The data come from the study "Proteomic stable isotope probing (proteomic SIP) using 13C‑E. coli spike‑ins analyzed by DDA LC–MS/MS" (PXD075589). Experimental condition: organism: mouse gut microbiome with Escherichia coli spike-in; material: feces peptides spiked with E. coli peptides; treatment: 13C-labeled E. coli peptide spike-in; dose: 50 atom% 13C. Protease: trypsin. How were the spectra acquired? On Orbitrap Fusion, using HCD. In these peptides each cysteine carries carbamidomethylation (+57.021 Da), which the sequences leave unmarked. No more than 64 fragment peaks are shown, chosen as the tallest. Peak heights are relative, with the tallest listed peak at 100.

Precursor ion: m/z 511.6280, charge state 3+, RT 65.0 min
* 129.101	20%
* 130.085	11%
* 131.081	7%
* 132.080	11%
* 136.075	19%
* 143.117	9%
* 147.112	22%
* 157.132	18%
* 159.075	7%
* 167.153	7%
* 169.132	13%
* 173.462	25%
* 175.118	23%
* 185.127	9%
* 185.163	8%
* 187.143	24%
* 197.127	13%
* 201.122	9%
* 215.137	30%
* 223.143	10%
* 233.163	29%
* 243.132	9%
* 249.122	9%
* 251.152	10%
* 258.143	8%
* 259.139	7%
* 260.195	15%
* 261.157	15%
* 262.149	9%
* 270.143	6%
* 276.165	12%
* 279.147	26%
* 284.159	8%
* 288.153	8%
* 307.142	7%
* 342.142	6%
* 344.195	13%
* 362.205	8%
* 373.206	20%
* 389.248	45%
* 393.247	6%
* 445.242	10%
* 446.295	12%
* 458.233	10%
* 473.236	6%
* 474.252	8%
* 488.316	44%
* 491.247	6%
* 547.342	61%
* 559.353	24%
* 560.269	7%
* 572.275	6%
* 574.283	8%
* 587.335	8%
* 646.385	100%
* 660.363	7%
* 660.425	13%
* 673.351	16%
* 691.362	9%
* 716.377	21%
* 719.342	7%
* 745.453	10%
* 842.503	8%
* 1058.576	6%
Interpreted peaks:
  175.118 y1 +R
  276.165 y2 +T
  389.248 y3 +I
  488.316 y4 +V
  559.353 y5 +A
  646.385 y6 +S
  745.453 y7 +V
  842.503 y8 +P
  1058.576 y10 +ES
  215.137 b2 +IT
  362.205 b3 +F
  691.362 b6 +IES
  259.139 y2-NH3
  197.127 b2-H2O
  344.195 b3-H2O
  673.351 b6-H2O
  187.143 a2
  131.081 int(SA-CO)
  159.075 int(SA)
  233.163 int(FI-CO)
  243.132 int(IE)
  249.122 int(TF)
  258.143 int(VSA)
  261.157 int(FI)
  284.159 int(SPV)
  491.247 int(TFIE)
Ranking:
- ITFIESPVSAVITR (0.99)
Modified residues: none | Chemical formula: C70H117N17O21 | Calculated mass: 1531.8610 Da | Precursor error: +0.8 ppm | Matched intensity: 50% | Backbone bonds with an ion: 11 of 13 | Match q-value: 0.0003 | Measured neutral mass: 1531.862 Da | Stretches of unproven order: I1-T2, E5-S6